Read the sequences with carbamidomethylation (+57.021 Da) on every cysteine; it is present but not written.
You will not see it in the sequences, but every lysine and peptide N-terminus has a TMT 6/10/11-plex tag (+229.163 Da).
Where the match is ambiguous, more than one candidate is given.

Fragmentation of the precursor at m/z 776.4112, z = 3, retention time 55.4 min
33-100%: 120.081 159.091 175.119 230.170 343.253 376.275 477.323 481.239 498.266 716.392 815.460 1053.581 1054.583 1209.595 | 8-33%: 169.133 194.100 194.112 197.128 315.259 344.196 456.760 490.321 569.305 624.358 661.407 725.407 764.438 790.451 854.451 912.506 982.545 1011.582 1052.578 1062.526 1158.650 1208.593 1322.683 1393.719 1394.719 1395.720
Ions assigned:
  376.275 y1 +K
  477.323 y2 +T
  624.358 y3 +M[+15.9949]
  725.407 y4 +T
  854.451 y5 +E
  716.392 b5
  815.460 b6 +V
  912.506 b7 +P
  1011.582 b8 +V
  1158.650 b9 +F
  661.407 y4-64
  790.451 y5-64
  344.196 int. PVF
  120.081 Imm-F
  159.091 Imm-W
  230.170 whole tag
First choice: AWTGAVPVFWEETM[+15.9949]TK
Confidence: 99%
Formula: C103[13C]8H165N21[15N]2O29S | Theoretical neutral mass: 2326.2073 Da | Precursor mass error: +1.9 ppm | Share of listed intensity explained: 45% | Backbone bonds with an ion: 10 of 15 | Organism: Oceanidesulfovibrio marinus | Order not fixed by the main ion series: A1-A5, W10-E11

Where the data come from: This sample is of Oceanidesulfovibrio marinus origin. Sample conditions: run type: fraction series; strain: CS1; material: cells. Enzyme: trypsin. Mass spectrometer Q Exactive Plus, fragmentation HCD.